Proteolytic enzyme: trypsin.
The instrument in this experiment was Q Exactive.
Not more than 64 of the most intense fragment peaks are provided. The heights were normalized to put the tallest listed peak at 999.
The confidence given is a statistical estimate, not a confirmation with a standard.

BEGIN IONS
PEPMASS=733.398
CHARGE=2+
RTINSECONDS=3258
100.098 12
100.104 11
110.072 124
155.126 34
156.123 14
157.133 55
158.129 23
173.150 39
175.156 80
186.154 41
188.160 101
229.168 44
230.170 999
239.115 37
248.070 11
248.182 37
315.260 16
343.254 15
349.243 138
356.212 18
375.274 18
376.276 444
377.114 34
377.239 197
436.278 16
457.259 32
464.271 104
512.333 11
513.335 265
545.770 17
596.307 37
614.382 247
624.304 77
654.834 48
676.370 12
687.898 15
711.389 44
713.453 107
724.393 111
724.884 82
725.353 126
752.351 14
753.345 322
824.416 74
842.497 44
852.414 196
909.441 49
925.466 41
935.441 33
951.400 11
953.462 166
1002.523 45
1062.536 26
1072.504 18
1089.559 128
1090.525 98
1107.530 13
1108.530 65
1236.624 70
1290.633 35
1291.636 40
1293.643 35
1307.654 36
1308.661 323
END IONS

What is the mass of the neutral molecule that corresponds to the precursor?
It comes to 1464.781 Da, via (m/z − 1.00728) × 2.

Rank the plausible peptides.
(+229.16)-FSC(+57.02)EVTHK(+229.16)
Estimated confidence: 0.99
Alternatives: none

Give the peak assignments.
110.072 -> immonium H | 230.170 -> whole tag | 239.115 -> TH internal | 248.070 -> SC(+57.02) internal | 349.243 -> a1+ | 376.276 -> y1+ | 377.114 -> SC(+57.02)E internal | 377.239 -> b1+ | 436.278 -> a2+ | 464.271 -> b2+ | 513.335 -> y2+ | 545.770 -> b7++ | 596.307 -> a3+ | 614.382 -> y3+ | 624.304 -> b3+ | 713.453 -> y4+ | 724.393 -> precursor-H2O++ | 724.884 -> precursor-NH3++ | 725.353 -> a4+ | 753.345 -> b4+ | 824.416 -> a5+ | 842.497 -> y5+ | 852.414 -> b5+ | 925.466 -> a6+ | 935.441 -> b6-H2O+ | 953.462 -> b6+ | 1002.523 -> y6+ | 1072.504 -> b7-H2O+ | 1089.559 -> y7+ | 1090.525 -> b7+